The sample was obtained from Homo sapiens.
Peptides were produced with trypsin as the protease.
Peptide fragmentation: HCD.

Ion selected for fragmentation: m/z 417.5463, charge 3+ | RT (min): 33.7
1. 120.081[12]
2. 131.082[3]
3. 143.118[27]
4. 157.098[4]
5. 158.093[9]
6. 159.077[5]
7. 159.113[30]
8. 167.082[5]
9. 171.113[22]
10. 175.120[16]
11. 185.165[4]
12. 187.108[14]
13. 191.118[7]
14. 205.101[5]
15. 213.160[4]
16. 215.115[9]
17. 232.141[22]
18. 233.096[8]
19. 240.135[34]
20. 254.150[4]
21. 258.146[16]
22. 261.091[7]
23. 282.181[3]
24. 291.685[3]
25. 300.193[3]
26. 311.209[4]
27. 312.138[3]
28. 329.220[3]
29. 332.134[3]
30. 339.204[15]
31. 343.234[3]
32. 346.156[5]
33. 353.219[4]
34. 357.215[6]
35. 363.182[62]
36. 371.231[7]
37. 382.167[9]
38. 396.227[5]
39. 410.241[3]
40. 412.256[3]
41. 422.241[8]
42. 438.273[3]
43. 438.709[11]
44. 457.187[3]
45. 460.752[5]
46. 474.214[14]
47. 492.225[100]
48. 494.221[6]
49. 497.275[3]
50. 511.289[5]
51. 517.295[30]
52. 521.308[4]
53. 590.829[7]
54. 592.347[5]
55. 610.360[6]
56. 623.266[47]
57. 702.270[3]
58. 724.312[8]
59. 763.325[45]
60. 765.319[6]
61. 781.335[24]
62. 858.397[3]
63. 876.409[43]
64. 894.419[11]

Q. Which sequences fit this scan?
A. VASVLGTMEMGR
Chance of being right: 0.99

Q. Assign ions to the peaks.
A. 131.08: AS-CO internal; 143.12: a2; 158.09: y1-NH3; 159.08: AS internal; 159.11: SV-CO internal; 171.11: b2; 175.12: y1; 185.17: VL-CO internal; 187.11: SV internal; 205.10: TM-CO internal; 213.16: VL internal; 215.12: y2-NH3; 232.14: y2; 233.10: TM internal; 240.14: b3-H2O; 258.15: b3; 261.09: ME internal; 282.18: SVL-H2O internal; 300.19: SVL internal; 312.14: y5++; 329.22: a4; 339.20: b4-H2O; 346.16: y3-NH3; 357.22: b4; 363.18: y3; 371.23: ASVL internal; 382.17: y7-H2O++; 438.71: y8-H2O++; 474.21: y4-H2O; 492.23: y4; 610.36: b7-H2O; 623.27: y5; 724.31: y6; 763.33: y7-H2O; 781.34: y7; 876.41: y8-H2O; 894.42: y8

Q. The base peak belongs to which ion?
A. Ion: y4. m/z: 492.225. Corresponds to the last 4 residues (EMGR), charge 1+.